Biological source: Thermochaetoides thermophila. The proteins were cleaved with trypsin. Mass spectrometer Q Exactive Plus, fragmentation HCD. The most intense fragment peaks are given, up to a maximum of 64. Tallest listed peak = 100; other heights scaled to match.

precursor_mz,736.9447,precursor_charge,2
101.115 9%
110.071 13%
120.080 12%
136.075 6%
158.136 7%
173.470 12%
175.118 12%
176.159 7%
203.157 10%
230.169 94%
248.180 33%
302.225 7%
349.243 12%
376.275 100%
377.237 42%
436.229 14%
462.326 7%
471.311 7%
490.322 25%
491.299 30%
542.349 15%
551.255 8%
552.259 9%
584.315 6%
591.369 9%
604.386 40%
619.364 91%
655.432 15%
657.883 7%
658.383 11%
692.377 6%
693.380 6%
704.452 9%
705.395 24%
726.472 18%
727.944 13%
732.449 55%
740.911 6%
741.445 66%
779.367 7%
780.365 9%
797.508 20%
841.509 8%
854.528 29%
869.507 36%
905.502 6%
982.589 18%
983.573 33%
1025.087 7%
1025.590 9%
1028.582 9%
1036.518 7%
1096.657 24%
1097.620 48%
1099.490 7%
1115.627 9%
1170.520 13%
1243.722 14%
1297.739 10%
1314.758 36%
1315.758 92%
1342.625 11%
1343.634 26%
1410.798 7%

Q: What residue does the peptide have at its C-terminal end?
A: Lysine [K].

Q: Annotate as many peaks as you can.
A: y1 +K(+229.16) (376.275); y2 +D (491.299); y3 +L (604.386); y4 +H (741.445); y5 +I (854.528); y6 +E (983.573); y7 +I (1096.657); b1 +(+229.16)-F (377.237); b2 +I (490.322); b3 +E (619.364); b4 +I (732.449); b5 +H (869.507); b6 +L (982.589); b7 +D (1097.620); a1 (349.243); a2 (462.326); a3 (591.369); a4 (704.452); a5 (841.509); prec-H2O 2+ (727.944); Imm-H (110.071); Imm-F (120.080); cleaved tag (230.169)

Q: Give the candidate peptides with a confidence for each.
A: (+229.16)-FIEIHLDK(+229.16) (high, 99%)

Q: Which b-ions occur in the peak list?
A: b1, b2, b3, b4, b5, b6 and b7.

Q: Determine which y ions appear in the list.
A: y1, y2, y3, y4, y5, y6 and y7.